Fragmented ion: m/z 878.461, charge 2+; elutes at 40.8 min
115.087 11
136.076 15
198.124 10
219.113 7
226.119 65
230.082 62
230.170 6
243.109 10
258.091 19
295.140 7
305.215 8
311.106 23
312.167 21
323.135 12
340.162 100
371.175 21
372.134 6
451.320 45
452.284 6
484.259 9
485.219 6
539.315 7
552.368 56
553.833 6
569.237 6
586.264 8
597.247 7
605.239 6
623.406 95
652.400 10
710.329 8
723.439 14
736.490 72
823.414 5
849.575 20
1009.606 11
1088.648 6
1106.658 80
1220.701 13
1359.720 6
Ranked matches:
* YM(+15.99)PQNPC(+57.02)IIATK(+304.21) (confident)
Explained intensity: 80%
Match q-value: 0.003
Organism: Homo sapiens
Observed mass: 1754.907 Da
Residues the ladder does not order: Y1-M2, P3-Q4
Marked peaks: 136.076 imm(Y); 198.124 int(PQ-CO); 226.119 int(PQ); 243.109 int(QN); 258.091 int(PC(+57.02)); 305.215 tag ion; 311.106 b2; 340.162 int(PQN); 371.175 int(PC(+57.02)I); 372.134 int(NPC(+57.02)); 451.320 y1; 484.259 int(PC(+57.02)II); 485.219 int(NPC(+57.02)I); 552.368 y2; 553.833 y7^2+; 586.264 b5-CH4SO; 597.247 int(PQNPC(+57.02)); 623.406 y3; 710.329 int(PQNPC(+57.02)I); 736.490 y4; 849.575 y5; 1009.606 y6; 1088.648 y7-H2O; 1106.658 y7; 1220.701 y8

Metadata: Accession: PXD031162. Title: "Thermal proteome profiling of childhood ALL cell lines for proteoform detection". Organism(s): Homo sapiens. The sample: material: cells; health: childhood B cell precursor acute lymphoblastic leukemia; extract: soluble protein after heat treatment; fraction: 55. Protein cleavage by trypsin. How were the spectra acquired? On Q Exactive HF, using HCD.